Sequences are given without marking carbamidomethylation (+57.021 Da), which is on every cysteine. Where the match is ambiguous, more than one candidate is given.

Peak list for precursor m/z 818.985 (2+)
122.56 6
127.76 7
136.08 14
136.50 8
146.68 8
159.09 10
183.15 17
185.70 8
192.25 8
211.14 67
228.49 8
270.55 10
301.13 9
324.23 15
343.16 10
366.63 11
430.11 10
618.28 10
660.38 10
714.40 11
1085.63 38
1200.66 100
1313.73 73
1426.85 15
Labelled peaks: 1085.63 (y_11), 1200.66 (y_12 +N[Deamidated]), 1313.73 (y_13 +I), 211.14 (b_2 +LP), 324.23 (b_3 +I), 183.15 (a_2)
Peptide: LPIIN[Deamidated]GSGELVALIAR
Confidence: fairly high, 90%
Next best: n/a
Formula: C74H129N19O22
Bond coverage: 4 of 15
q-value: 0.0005
Protein: Inosine-5'-monophosphate dehydrogenase (LOC113508532, A0A7E5X472)
Taxon: Trichoplusia ni
Observed mass: 1635.955 Da
Residues whose order the peaks leave open: L1-P2, G6-R16

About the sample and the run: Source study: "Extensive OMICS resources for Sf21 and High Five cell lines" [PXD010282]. Organisms in this study: Spodoptera frugiperda and Trichoplusia ni. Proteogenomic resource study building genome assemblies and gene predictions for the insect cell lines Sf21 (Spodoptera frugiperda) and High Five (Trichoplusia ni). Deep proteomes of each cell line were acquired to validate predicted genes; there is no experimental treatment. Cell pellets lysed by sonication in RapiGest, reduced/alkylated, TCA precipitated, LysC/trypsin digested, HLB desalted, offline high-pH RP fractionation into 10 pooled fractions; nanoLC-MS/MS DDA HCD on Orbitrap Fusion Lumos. Recorded for this sample: strain: High Five; material: cells; extract: tryptic peptides, high pH reversed-phase prefractionated; method: MaxQuant Andromeda peak list, HCD FTMS. Protease used: trypsin. Note that fragments of known charge are reported as if singly charged.